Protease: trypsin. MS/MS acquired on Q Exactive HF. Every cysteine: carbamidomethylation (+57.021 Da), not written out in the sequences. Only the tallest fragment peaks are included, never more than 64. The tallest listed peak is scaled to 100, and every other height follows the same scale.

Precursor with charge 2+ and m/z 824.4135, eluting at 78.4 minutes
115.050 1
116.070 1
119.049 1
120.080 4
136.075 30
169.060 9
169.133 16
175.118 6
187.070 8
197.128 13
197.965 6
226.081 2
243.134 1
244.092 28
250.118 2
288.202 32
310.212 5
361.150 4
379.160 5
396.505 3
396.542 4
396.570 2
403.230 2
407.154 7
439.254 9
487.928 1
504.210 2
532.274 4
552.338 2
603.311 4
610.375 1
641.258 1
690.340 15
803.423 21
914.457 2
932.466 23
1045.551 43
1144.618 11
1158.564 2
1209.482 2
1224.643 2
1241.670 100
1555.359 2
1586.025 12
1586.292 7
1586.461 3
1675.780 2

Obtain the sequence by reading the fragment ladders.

The precursor is at m/z 824.4135, its charge is 2+, and its neutral mass is 1646.812 Da.

In the y series, reading runs from the C-terminus and begins at water plus a proton (19.018):
y1 175.118: +156.100 = R
y2 288.202: +113.084 = L/I
y3 403.230: +115.028 = D
y4 532.274: +129.044 = E
y5 603.311: +71.037 = A
y6 690.340: +87.029 = S
y7 803.423: +113.083 = L/I
y8 932.466: +129.043 = E
y9 1045.551: +113.085 = L/I
y10 1144.618: +99.067 = V
y11 1241.670: +97.052 = P
The last y ion falls 406.15 short of MH+, which corresponds to a stretch of undetermined residues

b series, reading in from the N-terminus, initial value a proton (1.007):
b? 187.070: +186.063 = a gap that fits W, or A + D, or E + G (order open)
b? 244.092: +57.022 = G
b? 407.154: +163.062 = Y
b? 504.210: +97.056 = P

The steps fix [186.063]GYPVLELSAEDLR, where a mass stands for residues that they leave open. Read L as L or I.

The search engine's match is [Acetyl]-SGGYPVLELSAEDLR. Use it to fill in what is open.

- [Acetyl]-SG: calculated 186.064, observed 186.063
Total: 1646.815 Da calculated, 1646.812 Da from the precursor.

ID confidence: firm
Marked peaks:
175.118	y1
288.202	y2
403.230	y3
532.274	y4
603.311	y5
690.340	y6
803.423	y7
932.466	y8
1045.551	y9
1144.618	y10
1241.670	y11
187.070	b2
244.092	b3
407.154	b4
504.210	b5
914.457	y8-H2O
1224.643	y11-NH3
169.060	b2-H2O
226.081	b3-H2O
379.160	a4
115.050	internal-GG
169.133	internal-PV-CO
197.128	internal-PV
243.134	internal-LE
310.212	internal-PVL
439.254	internal-PVLE
552.338	internal-PVLEL
136.075	imm. Y